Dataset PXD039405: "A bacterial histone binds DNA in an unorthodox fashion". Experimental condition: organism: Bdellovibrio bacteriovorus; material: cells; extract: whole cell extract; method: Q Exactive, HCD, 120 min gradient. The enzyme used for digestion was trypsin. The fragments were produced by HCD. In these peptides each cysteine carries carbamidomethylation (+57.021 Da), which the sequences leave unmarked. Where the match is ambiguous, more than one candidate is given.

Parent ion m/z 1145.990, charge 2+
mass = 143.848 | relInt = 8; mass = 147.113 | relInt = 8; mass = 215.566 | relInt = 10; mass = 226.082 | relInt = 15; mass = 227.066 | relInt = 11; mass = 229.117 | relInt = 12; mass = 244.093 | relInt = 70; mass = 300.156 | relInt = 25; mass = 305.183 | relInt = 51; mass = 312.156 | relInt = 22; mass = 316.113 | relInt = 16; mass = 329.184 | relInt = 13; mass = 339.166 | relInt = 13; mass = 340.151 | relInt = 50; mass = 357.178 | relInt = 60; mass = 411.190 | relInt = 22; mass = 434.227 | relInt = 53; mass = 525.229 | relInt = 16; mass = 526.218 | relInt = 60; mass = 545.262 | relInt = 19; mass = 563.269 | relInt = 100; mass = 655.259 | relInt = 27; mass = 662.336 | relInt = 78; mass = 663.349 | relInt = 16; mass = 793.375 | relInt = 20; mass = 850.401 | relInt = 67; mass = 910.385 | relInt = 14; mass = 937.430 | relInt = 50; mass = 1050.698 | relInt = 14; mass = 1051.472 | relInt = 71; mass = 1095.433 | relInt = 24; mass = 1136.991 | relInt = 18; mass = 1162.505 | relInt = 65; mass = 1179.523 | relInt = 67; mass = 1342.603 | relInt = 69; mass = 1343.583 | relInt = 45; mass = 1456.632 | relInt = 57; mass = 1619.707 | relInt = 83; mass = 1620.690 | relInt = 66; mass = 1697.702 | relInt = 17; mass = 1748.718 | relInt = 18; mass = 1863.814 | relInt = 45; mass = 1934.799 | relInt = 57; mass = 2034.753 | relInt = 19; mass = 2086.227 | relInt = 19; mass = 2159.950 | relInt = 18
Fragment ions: 147.113 y1 | 305.183 y3 | 434.227 y4 | 563.269 y5 | 662.336 y6 | 793.375 y7 | 850.401 y8 | 937.430 y9 | 1051.472 y10 | 1179.523 y11 | 1342.603 y12 | 1456.632 y13 | 1619.707 y14 | 1934.799 y17 | 244.093 b2 | 357.178 b3 | 545.262 y5-H2O | 1162.505 y11-NH3 | 226.082 b2-H2O | 227.066 b2-NH3 | 339.166 b3-H2O | 340.151 b3-NH3 | 411.190 b4-NH3 | 525.229 b5-H2O | 526.218 b5-NH3 | 655.259 b6-NH3 | 1095.433 b9-NH3 | 329.184 a3 | 1136.991 parent-H2O 2+ | 229.117 int(DI) | 300.156 int(DIA) | 316.113 int(ADE)
Best match: QDIADEYNYQNSGMVEEGTK
Probability: 0.99
Mods: none
Intensity explained: 80%
Bonds covered: 15 of 19
From protein: Penicillin-binding protein activator LpoB (B9G79_17215, A0A1Z3NCI4)
Position in protein: 115-134
Organism: Bdellovibrio bacteriovorus
Observed mass: 2289.965 Da
Order not shown by the fragments: Q1-D2, A4-E6, G18-T19